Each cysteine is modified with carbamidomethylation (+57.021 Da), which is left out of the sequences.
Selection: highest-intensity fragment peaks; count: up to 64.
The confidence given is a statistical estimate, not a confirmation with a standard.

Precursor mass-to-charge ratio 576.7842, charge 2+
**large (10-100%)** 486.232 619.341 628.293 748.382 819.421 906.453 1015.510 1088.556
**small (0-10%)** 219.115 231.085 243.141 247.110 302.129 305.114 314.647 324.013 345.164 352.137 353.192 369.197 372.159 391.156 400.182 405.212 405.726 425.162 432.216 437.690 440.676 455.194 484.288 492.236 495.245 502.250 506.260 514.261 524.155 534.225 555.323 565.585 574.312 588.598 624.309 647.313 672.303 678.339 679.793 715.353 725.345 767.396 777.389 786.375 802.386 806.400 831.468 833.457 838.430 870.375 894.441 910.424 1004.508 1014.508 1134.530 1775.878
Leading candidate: M(+15.99)VSAEITETR (near certain)
Calculated mass: 1151.5492 Da; Error: +4.0 ppm; Bond coverage: 6 of 9; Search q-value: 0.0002; Protein: Splicing regulator SDE2 (Sde2, Q8K1J5); Residues: 182-191; Species: Mus musculus; Neutral mass: 1151.554 Da; Residues the ladder does not order: M1-V2, E8-R10
Marked peaks:
906.45 → y_8
619.34 → y_5
748.38 → y_6
819.42 → y_7
534.23 → b_5
802.39 → y_7-17
506.26 → y_4
219.12 → a_2
405.21 → y_3
247.11 → b_2
647.31 → b_6

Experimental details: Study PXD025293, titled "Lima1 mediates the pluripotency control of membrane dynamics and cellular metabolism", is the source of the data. Organism of origin: Mus musculus. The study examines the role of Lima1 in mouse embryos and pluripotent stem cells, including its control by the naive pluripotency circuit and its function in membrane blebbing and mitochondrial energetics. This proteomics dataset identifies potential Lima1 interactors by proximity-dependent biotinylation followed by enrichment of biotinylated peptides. Conditions of this sample: treatment: proximity-dependent biotinylation of Lima1 interactors; extract: anti-biotin antibody enrichment of biotinylated peptides. Digestion of the proteins employed trypsin. Which instrument? timsTOF Pro. Fragment peaks have been charge-reduced to 1+ wherever their charge could be determined.